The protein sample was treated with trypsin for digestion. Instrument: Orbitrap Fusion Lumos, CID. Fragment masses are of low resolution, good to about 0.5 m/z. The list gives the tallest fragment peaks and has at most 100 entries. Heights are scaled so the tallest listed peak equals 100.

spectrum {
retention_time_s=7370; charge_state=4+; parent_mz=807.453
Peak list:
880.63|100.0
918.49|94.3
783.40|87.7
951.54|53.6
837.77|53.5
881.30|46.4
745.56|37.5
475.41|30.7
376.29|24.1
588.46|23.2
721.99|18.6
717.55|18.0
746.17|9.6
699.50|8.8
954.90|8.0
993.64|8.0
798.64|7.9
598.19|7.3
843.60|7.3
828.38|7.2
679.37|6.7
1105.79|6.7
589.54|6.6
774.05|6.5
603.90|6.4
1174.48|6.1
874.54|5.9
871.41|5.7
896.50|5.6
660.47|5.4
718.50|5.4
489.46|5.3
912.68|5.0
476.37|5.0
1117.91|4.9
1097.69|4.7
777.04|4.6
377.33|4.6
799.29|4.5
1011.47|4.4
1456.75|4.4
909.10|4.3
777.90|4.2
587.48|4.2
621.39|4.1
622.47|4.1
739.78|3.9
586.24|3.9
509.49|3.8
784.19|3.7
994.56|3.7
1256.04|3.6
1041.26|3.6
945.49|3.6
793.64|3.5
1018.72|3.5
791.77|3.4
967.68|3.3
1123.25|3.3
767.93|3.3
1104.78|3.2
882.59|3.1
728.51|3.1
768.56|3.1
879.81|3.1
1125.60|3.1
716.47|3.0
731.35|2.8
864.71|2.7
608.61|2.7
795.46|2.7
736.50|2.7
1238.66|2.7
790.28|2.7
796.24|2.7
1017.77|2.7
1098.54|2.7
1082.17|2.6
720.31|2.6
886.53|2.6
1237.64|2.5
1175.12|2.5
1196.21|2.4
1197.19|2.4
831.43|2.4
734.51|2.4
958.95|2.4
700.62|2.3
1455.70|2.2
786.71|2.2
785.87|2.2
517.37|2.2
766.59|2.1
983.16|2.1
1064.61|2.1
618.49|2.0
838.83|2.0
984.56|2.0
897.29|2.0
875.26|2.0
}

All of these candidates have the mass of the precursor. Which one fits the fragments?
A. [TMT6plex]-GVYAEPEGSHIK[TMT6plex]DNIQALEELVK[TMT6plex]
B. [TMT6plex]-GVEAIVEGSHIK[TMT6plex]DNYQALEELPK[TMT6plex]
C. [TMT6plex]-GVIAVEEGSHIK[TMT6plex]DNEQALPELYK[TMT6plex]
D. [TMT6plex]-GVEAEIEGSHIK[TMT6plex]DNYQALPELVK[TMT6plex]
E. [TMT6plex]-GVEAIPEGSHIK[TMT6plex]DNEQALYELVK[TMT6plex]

E fits best.

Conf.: 99%
Peak labels:
376.29: y1
475.41: y2
588.46: y3
717.55: y4
880.63: y5
993.64: y6
1123.25: y15 2+
881.30: y19 3+
699.50: b5
660.47: b11 2+
1082.17: b16 2+
721.99: b16 3+
745.56: b17 3+
783.40: b18 3+
837.77: b19 3+
918.49: b21 3+
951.54: b22 3+
377.33: y1 iso1
476.37: y2 iso1
589.54: y3 iso1
700.62: b5 iso1
994.56: y6 iso1